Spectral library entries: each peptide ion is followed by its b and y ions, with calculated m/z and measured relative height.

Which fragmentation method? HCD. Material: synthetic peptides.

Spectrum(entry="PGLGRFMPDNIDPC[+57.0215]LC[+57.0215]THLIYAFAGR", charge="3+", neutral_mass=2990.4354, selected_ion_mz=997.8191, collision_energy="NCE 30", peaks=[(155.081, 3, "b2"), (175.119, 6, "y1"), (232.140, 3, "y2"), (303.178, 6, "y3"), (450.246, 8, "y4"), (481.288, 3, "b5"), (486.242, 3, "b9²⁺"), (521.283, 12, "y5"), (524.290, 8, "y9²⁺"), (543.263, 9, "b10²⁺"), (654.830, 3, "y11²⁺"), (657.319, 19, "b12²⁺"), (684.346, 30, "y6"), (711.372, 6, "y12²⁺"), (759.397, 16, "b7"), (785.861, 5, "b14²⁺"), (791.387, 6, "y13²⁺"), (797.430, 38, "y7"), (839.913, 100, "y14²⁺"), (897.427, 6, "y15²⁺"), (910.515, 31, "y8"), (971.477, 19, "b9"), (1010.990, 3, "y17²⁺"), (1041.471, 9, "b18²⁺"), (1047.573, 22, "y9"), (1085.520, 11, "b10"), (1098.013, 6, "b19²⁺"), (1148.621, 16, "y10"), (1154.555, 9, "b20²⁺"), (1198.604, 8, "b11"), (1271.606, 3, "b22²⁺"), (1308.652, 17, "y11"), (1313.631, 77, "b12"), (1421.736, 6, "y12"), (1581.766, 2, "y13"), (1678.819, 6, "y14")])

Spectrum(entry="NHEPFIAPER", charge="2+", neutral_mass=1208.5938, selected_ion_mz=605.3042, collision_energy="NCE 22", peaks=[(175.119, 2, "y1"), (252.109, 47, "b2"), (381.152, 68, "b3"), (401.214, 4, "y3"), (472.251, 8, "y4"), (548.283, 11, "y9²⁺"), (732.404, 1, "y6"), (738.357, 4, "b6"), (809.394, 3, "b7"), (829.457, 100, "y7"), (958.499, 33, "y8")])

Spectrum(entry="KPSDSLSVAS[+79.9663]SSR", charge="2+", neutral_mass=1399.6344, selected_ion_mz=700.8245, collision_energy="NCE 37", peaks=[(175.119, 100, "y1"), (226.155, 75, "b2"), (262.151, 67, "y2"), (628.330, 41, "b6")])

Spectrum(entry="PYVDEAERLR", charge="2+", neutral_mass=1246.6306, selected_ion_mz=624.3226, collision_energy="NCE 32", peaks=[(175.119, 44, "y1"), (261.123, 92, "b2"), (288.203, 12, "y2"), (322.696, 12, "y5²⁺"), (360.192, 17, "b3"), (387.217, 100, "y6²⁺"), (444.304, 23, "y3"), (444.730, 10, "y7²⁺"), (475.219, 28, "b4"), (480.725, 2, "b8²⁺"), (494.265, 28, "y8²⁺"), (573.347, 4, "y4"), (575.796, 50, "y9²⁺"), (604.261, 6, "b5"), (644.384, 18, "y5"), (675.298, 4, "b6"), (773.426, 28, "y6"), (804.341, 5, "b7"), (888.453, 23, "y7"), (960.442, 19, "b8"), (987.522, 24, "y8"), (1073.526, 12, "b9"), (1150.585, 12, "y9")])

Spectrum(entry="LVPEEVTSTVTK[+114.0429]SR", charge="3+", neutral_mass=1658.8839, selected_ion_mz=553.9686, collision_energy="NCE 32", peaks=[(175.119, 7, "y1"), (213.160, 26, "b2"), (262.151, 15, "y2"), (303.172, 15, "y4²⁺"), (352.706, 6, "y5²⁺"), (504.289, 25, "y3"), (605.337, 100, "y4"), (704.405, 29, "y5"), (724.373, 28, "y12²⁺"), (805.453, 18, "y6"), (892.485, 34, "y7"), (993.532, 49, "y8"), (1092.601, 16, "y9"), (1221.643, 18, "y10"), (1350.686, 6, "y11")])

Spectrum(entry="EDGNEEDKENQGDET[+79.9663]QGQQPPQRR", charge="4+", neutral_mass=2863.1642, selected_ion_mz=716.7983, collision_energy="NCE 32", peaks=[(175.119, 12, "y1"), (245.077, 26, "b2"), (327.196, 43, "y5²⁺"), (391.225, 12, "y6²⁺"), (455.254, 11, "y7²⁺"), (483.765, 72, "y8²⁺"), (545.184, 6, "b5"), (547.794, 75, "y9²⁺"), (653.384, 14, "y5"), (692.647, 21, "y17³⁺"), (702.823, 19, "y11²⁺"), (730.989, 20, "y18³⁺"), (760.336, 19, "y12²⁺"), (774.003, 17, "y19³⁺"), (788.847, 100, "y13²⁺"), (817.017, 30, "y20³⁺"), (852.876, 8, "y14²⁺"), (855.032, 12, "y21³⁺"), (874.039, 52, "y22³⁺"), (909.898, 18, "y15²⁺"), (912.381, 12, "y23³⁺"), (974.419, 14, "y16²⁺")])